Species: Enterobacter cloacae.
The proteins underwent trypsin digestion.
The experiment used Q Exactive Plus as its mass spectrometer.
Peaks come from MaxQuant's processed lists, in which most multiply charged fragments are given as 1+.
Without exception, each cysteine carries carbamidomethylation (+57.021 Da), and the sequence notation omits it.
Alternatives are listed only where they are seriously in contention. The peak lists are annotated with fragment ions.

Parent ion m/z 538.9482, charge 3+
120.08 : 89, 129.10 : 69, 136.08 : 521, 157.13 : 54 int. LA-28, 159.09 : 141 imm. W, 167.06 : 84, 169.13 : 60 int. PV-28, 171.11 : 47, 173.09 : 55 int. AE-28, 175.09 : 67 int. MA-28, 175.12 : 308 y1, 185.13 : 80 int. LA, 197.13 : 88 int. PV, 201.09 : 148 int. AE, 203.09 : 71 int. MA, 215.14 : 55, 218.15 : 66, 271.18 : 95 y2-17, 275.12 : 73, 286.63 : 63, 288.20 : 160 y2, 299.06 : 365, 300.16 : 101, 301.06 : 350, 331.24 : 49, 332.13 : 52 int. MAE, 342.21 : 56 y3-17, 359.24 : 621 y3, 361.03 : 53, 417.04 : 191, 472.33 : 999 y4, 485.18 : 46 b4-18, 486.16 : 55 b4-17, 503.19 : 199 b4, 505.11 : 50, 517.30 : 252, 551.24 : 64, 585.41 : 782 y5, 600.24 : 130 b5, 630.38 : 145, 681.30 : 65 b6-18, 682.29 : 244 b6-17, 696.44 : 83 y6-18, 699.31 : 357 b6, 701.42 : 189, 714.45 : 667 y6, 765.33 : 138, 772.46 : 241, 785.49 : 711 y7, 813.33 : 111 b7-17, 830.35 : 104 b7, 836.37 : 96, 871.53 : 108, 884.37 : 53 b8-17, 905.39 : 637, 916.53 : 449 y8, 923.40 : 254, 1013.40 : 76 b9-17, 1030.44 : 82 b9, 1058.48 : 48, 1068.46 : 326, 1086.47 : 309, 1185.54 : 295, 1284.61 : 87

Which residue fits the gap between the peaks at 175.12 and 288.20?
The interval measures 113.08 and matches leucine or isoleucine (L/I), residue mass 113.08.

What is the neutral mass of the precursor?
Neutral mass: 1613.823 Da; formula: (m/z − 1.00728) × 3.

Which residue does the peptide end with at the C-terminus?
R = arginine.

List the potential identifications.
WDNSPVMAEILALR
Certainty: near certain, 99%

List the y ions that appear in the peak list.
y1, y2, y3, y4, y5, y6, y7 and y8.

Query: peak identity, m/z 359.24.
m/z 359.24 is y3: the last 3 residues (ALR), charge 1+.

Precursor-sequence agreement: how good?
Computed m/z 538.9485, giving -0.5 ppm error.

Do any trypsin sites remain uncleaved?
The peptide contains none.